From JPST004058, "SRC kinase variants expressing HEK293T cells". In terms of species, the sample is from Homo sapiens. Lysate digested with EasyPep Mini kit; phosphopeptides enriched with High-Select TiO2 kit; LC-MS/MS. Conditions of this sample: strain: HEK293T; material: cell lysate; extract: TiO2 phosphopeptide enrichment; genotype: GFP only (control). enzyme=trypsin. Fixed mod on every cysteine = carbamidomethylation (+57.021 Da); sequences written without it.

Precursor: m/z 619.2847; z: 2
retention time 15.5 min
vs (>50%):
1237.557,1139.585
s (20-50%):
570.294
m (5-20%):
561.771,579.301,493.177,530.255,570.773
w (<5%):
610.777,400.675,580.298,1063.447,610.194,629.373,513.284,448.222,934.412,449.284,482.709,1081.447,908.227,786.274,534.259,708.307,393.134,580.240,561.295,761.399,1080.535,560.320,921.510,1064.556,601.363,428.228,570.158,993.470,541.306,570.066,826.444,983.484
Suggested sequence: RAAELS(ph)PEER
Confidence: 99%
Formula: C47H81N16O21P
Calculated mass: 1236.5500 Da
Cleavages seen: 6 of 9
Source protein: RNA-binding E3 ubiquitin-protein ligase MEX3C (MEX3C, Q5U5Q3)
Location: 83-92
Organism: Homo sapiens
Neutral mass: 1236.555 Da
Peaks accounted for:
530.255	y4+
1081.447	y9+
428.228	b4+
541.306	b5+
708.307	b6+
934.412	b8+
1063.447	b9+
983.484	y9-H3PO4+
570.294	prec-H3PO4++
610.777	prec-NH3++
1237.557	prec+